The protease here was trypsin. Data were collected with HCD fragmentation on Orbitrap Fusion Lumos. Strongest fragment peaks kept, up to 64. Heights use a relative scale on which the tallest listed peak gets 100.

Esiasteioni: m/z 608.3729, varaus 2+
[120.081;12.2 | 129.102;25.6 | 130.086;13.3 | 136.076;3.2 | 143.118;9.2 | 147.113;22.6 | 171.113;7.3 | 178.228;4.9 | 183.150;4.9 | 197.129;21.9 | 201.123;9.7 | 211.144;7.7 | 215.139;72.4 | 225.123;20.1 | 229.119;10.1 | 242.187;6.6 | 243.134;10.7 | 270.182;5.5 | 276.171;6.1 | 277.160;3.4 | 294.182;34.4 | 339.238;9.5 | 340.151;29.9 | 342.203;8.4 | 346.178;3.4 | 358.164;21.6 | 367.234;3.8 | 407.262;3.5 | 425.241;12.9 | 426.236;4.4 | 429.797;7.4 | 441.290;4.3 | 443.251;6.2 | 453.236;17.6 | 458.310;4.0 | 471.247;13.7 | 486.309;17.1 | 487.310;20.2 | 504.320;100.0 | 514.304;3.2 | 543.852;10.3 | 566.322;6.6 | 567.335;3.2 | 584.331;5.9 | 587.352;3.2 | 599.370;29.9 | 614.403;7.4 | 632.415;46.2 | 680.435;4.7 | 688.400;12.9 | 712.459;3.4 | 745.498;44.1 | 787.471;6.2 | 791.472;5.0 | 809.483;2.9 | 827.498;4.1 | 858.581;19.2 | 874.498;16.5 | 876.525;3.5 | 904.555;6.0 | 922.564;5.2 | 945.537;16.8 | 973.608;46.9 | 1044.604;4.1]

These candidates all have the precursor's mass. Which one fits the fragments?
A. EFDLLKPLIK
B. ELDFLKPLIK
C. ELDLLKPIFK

Choice C (ELDLLKPIFK). b and y ions matched to peaks: 2 for A, 8 for B and 17 for C.

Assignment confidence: 99%
Assignments:
y1	147.113
y2	294.182
y3	407.262
y4	504.320
y5	632.415
y6	745.498
y7	858.581
y7^2+	429.797
y8	973.608
y8^2+	487.310
y9^2+	543.852
b2	243.134
b3	358.164
b4	471.247
b5	584.331
b7	809.483
b8	922.564
y1-H2O	129.102
y1-NH3	130.086
y2-H2O	276.171
y4-H2O	486.309
b2-H2O	225.123
b3-H2O	340.151
b4-H2O	453.236
b5-H2O	566.322
b7-H2O	791.472
b8-H2O	904.555
a2	215.139
a4	443.251
precursor-H2O^2+	599.370
internal-PI-CO	183.150
internal-LD-CO	201.123
internal-PI	211.144
internal-LD	229.119
internal-LK	242.187
internal-LKP	339.238
internal-LDL	342.203
imm F	120.081
Another precursor seems to contribute: GIVASVTEALVR (2+), giving b2 171.113, b3 270.182, y4 458.310, y5 587.352, y6 688.400, y7 787.471, y8 874.498, y9 945.537, y10 1044.604